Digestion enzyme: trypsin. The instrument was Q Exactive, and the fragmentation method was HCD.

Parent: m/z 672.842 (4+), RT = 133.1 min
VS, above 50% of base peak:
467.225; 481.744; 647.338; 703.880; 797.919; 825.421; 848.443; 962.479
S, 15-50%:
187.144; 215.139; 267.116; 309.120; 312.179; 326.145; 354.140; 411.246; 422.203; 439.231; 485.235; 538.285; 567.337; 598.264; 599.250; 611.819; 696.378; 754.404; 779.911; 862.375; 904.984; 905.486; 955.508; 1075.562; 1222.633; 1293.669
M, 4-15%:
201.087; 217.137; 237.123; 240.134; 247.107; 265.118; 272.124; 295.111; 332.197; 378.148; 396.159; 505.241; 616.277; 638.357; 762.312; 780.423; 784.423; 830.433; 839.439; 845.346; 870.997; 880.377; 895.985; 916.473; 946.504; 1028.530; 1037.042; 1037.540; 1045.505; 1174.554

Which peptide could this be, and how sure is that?
EAGNIMYTLTSTIAFLHEEGVVHR 99%

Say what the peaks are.
312.179 y2, 411.246 y3, 567.337 y5, 696.378 y6, 825.421 y7, 962.479 y8, 481.744 y8^2, 1075.562 y9, 538.285 y9^2, 1222.633 y10, 611.819 y10^2, 1293.669 y11, 647.338 y11^2, 703.880 y12^2, 754.404 y13^2, 797.919 y14^2, 848.443 y15^2, 904.984 y16^2, 955.508 y17^2, 1037.042 y18^2, 201.087 b2, 485.235 b5, 616.277 b6, 880.377 b8, 839.439 y15-H2O^2, 895.985 y16-H2O^2, 946.504 y17-H2O^2, 1028.530 y18-NH3^2, 354.140 b4-H2O, 467.225 b5-H2O, 598.264 b6-H2O, 599.250 b6-NH3, 762.312 b7-NH3, 862.375 b8-H2O, 187.144 TL-CO internal, 215.139 TL internal, 237.123 YT-CO internal, 247.107 YT-H2O internal, 265.118 YT internal, 267.116 MY-CO internal, 295.111 MY internal, 332.197 IAF internal, 378.148 MYT-H2O internal, 396.159 MYT internal, 905.486 y16^2 iso1, 1037.540 y18^2 iso1

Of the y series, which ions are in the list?
y2, y3, y5, y6, y7, y8, y9, y10, y11, y12, y13, y14, y15, y16, y17 and y18.

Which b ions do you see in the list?
b2, b5, b6 and b8.

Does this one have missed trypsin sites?
No site was missed.

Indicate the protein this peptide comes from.
non-specific serine/threonine protein kinase (NEMVEDRAFT_v1g135493, A7SWM6), residues 449 to 472.